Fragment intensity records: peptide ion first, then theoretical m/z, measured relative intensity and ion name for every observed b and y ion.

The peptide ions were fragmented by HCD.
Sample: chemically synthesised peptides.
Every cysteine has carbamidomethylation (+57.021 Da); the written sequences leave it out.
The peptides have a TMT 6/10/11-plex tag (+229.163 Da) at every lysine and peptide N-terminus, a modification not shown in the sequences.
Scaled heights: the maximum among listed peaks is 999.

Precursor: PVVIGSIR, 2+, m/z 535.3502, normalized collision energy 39
782.4974|330 = b6;
743.4774|140 = y7;
695.4653|180 = b5;
644.4090|160 = y6;
638.4438|170 = b4;
545.3406|100 = y5;
525.3598|519 = b3;
432.2565|110 = y4;
426.2914|260 = b2;
327.2230|20 = b1;
288.2030|50 = y2;
175.1190|999 = y1

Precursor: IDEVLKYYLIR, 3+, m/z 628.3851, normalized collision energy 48
1296.8241|20 = y8;
1197.7557|20 = y7;
1084.6716|20 = y6;
855.0181|20 = b10(2+);
799.4763|200 = b5;
798.4761|70 = b9(2+);
770.9504|20 = y10(2+);
741.9341|70 = b8(2+);
727.4138|130 = y5;
713.4370|50 = y9(2+);
686.3922|390 = b4;
660.4024|250 = b7(2+);
648.9157|40 = y8(2+);
599.3815|40 = y7(2+);
587.3238|579 = b3;
578.8707|679 = b6(2+);
564.3504|140 = y4;
542.8395|20 = y6(2+);
458.2812|589 = b2;
401.2871|90 = y3;
364.2105|20 = y5(2+);
343.2543|210 = b1;
288.2030|110 = y2;
175.1190|999 = y1

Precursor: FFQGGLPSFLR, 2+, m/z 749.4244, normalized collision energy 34
1323.7299|100 = b10;
1210.6458|110 = b9;
1121.6102|400 = y10;
1063.5774|100 = b8;
974.5418|210 = y9;
879.4926|719 = b6;
846.4832|350 = y8;
789.4617|110 = y7;
766.4086|370 = b5;
732.4403|60 = y6;
709.3871|100 = b4;
652.3656|360 = b3;
619.3562|350 = y5;
524.3070|410 = b2;
522.3035|20 = y4;
435.2714|50 = y3;
377.2386|919 = b1;
288.2030|70 = y2;
175.1190|999 = y1

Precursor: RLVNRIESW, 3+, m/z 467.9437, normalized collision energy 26
1016.5524|133 = y8;
903.4683|167 = y7;
804.3999|233 = y6;
599.3669|566 = b8(2+);
555.8509|266 = b7(2+);
434.7876|266 = b5(2+);
292.1292|766 = y2;
250.1813|67 = b2(2+);
205.0972|999 = y1;
193.6393|266 = b1(2+)

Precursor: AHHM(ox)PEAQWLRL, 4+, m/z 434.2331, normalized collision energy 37
722.3605|170 = b4;
715.4250|30 = y5;
587.3664|599 = y4;
575.3251|330 = b3;
574.2794|20 = b8(2+);
510.2502|90 = b7(2+);
474.7316|290 = b6(2+);
438.2662|669 = b2;
410.2103|40 = b5(2+);
401.2871|599 = y3;
361.6839|999 = b4(2+);
316.8235|70 = b6(3+);
301.2073|140 = b1;
288.2030|549 = y2;
288.1662|849 = b3(2+);
273.8093|10 = b5(3+);
241.4584|50 = b4(3+);
219.6367|10 = b2(2+)

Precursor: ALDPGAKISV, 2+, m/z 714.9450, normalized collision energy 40
1128.6826|20 = y9;
1015.5985|30 = y8;
900.5716|470 = y7;
803.5188|30 = y6;
754.4297|40 = b6;
746.4974|30 = y5;
683.3926|40 = b5;
675.4603|60 = y4;
656.4055|30 = b9(2+);
626.3711|20 = b4;
612.8895|50 = b8(2+);
556.3474|170 = b7(2+);
529.3184|999 = b3;
414.2914|160 = b2;
301.2073|320 = b1